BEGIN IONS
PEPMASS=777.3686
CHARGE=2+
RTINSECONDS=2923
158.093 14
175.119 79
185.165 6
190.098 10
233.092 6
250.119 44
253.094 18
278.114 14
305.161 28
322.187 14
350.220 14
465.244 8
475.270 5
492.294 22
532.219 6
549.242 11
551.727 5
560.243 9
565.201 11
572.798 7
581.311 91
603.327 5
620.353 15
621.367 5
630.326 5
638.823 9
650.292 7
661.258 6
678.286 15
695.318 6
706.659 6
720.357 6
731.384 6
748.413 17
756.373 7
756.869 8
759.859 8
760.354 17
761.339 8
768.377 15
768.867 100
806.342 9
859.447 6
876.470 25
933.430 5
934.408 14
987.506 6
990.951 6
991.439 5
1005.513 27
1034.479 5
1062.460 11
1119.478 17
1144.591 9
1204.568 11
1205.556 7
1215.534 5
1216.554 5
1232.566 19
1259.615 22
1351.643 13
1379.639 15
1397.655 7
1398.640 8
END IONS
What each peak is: 175.119 is y_1 +R, 322.187 is y_2 +F, 492.294 is y_4 +GL, 620.353 is y_5 +Q, 748.413 is y_6 +Q, 876.470 is y_7 +Q, 1005.513 is y_8 +E, 581.311 is y_9 2+ +R, 638.823 is y_10 2+ +D, 720.357 is y_11 2+ +Y, 278.114 is b_2 +NY, 549.242 is b_4 +DR, 678.286 is b_5 +E, 806.342 is b_6 +Q, 934.408 is b_7 +Q, 1062.460 is b_8 +Q, 1119.478 is b_9 +G, 560.243 is b_9 2+, 1232.566 is b_10 +L, 1379.639 is b_11 +F, 158.093 is y_1-NH3, 305.161 is y_2-NH3, 475.270 is y_4-NH3, 603.327 is y_5-NH3, 731.384 is y_6-NH3, 859.447 is y_7-NH3, 987.506 is y_8-H2O, 1144.591 is y_9-NH3, 572.798 is y_9-NH3 2+, 1259.615 is y_10-NH3, 532.219 is b_4-NH3, 661.258 is b_5-NH3, 551.727 is b_9-NH3 2+, 1215.534 is b_10-NH3, 250.119 is a_2, 650.292 is a_5, 1204.568 is a_10, 1351.643 is a_11, 768.377 is prec-H2O 2+, 768.867 is prec-NH3 2+
Peptide: NYDREQQQGLFR
Conf.: strong, 90%
Elemental formula: C66H100N22O22; Precursor mass error: -10.0 ppm; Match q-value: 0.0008; Observed mass: 1552.723 Da; Specificity: one end was not made by the enzyme; Residues the ladder does not order: none

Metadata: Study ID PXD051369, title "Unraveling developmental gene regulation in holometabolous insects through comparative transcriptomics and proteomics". Species: Bombyx mori. Sample details: material: whole animal; time: egg, freshly laid (white); stage: egg. Enzyme: trypsin. Measured on Orbitrap Exploris 480 (HCD).